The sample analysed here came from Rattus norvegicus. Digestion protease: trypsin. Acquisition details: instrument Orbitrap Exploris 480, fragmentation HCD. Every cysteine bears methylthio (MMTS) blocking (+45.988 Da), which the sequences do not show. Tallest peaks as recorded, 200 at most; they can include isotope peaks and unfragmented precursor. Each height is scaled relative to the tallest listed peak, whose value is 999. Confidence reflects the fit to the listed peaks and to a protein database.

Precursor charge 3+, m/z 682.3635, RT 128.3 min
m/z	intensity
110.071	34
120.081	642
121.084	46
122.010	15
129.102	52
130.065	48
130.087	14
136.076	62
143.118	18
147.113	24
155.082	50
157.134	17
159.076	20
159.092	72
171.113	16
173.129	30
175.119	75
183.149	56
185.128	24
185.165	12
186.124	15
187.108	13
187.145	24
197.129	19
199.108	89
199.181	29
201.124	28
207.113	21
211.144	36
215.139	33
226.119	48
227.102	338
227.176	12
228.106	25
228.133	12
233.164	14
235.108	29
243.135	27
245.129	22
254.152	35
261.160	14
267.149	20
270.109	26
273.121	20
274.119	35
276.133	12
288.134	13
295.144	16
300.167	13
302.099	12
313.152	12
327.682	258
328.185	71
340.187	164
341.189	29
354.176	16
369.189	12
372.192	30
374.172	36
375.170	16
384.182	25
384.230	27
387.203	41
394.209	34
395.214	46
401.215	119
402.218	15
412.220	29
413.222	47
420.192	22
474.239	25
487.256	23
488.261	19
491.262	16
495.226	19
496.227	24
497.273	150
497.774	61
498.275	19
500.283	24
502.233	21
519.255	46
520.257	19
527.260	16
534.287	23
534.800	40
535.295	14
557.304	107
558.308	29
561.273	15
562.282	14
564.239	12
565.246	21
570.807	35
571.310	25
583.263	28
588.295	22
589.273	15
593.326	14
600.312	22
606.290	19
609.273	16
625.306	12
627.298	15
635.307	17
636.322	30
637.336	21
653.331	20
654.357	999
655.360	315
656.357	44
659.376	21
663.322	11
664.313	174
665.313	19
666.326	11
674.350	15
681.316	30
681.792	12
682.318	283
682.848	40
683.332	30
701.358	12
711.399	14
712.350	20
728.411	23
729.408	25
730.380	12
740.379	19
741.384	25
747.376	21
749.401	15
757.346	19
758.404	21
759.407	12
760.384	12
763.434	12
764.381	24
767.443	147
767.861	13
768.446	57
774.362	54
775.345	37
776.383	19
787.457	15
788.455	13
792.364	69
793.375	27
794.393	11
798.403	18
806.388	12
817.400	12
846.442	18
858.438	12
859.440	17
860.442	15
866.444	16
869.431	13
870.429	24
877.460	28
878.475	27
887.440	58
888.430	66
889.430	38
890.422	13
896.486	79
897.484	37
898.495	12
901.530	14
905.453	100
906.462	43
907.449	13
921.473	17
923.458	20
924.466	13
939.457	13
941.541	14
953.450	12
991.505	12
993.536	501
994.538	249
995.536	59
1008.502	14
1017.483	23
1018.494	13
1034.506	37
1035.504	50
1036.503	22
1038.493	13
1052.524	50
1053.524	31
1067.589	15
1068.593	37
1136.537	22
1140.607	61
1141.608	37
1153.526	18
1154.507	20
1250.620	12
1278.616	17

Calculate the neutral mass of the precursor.
The m/z less the proton mass (1.00728), all multiplied by 3, is 2044.069 Da.

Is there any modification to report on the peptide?
Nope.

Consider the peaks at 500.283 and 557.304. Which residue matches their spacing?
gap=57.021; residue=glycine (G); residue mass=57.021

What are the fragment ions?
imm F = 120.08, imm F M+1 = 121.08, internal PG = 155.08, internal SA = 159.08, imm W = 159.09, y1 = 175.12, internal LP-28 = 183.15, internal VS = 187.11, internal VP = 197.13, internal PE-28 = 199.11, a2 = 207.11, internal LP = 211.14, internal EL-28 = 215.14, internal PE = 227.10, internal PE M+1 = 228.11, internal LF-28 = 233.16, b2 = 235.11, internal EL = 243.14, internal FP = 245.13, internal PGV = 254.15, internal LF = 261.16, internal SAN = 273.12, internal SW = 274.12, b3-18 = 288.13, y6(2+) = 327.68, y6(2+) M+1 = 328.19, internal PEL = 340.19, internal PEL M+1 = 341.19, internal FPE = 374.17, internal SWL = 387.20, y3 = 401.22, y3 M+1 = 402.22, b4 = 420.19, internal LFPE = 487.26, a5 = 491.26, y9(2+) = 497.27, y9(2+) M+1 = 497.77, y9(2+) M+2 = 498.28, y4 = 500.28, b5-17 = 502.23, b5 = 519.26, b5 M+1 = 520.26, y5 = 557.30, y5 M+1 = 558.31, y10(2+) = 570.81, y10(2+) M+1 = 571.31, internal PELPGV = 593.33, b6 = 606.29, y6-17 = 637.34, y6 = 654.36, y6 M+1 = 655.36, y6 M+2 = 656.36, y7 = 767.44, y7 M+1 = 768.45, b7-18 = 774.36, b7-17 = 775.35, b7 = 792.36, a8 = 877.46, y8-18 = 878.48, b8-18 = 887.44, b8-17 = 888.43, b8-17 M+1 = 889.43, y8 = 896.49, y8 M+1 = 897.48, y8 M+2 = 898.50, b8 = 905.45, b8 M+1 = 906.46, y9 = 993.54, y9 M+1 = 994.54, y9 M+2 = 995.54, b9-18 = 1034.51, b9-17 = 1035.50, b9-17 M+1 = 1036.50, b9 = 1052.52, b9 M+1 = 1053.52, y10 = 1140.61, y10 M+1 = 1141.61, a11 = 1250.62, b11 = 1278.62

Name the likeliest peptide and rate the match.
FSANVSWLFPELPGVPER
Match probability: 90%

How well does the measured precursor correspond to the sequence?
Computed m/z 682.3545, giving +13.1 ppm error.

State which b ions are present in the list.
b2, b4, b5, b6, b7, b8, b9 and b11.

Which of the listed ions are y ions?
y1, y3, y4, y5, y6, y7, y8, y9 and y10.

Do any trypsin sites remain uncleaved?
None present.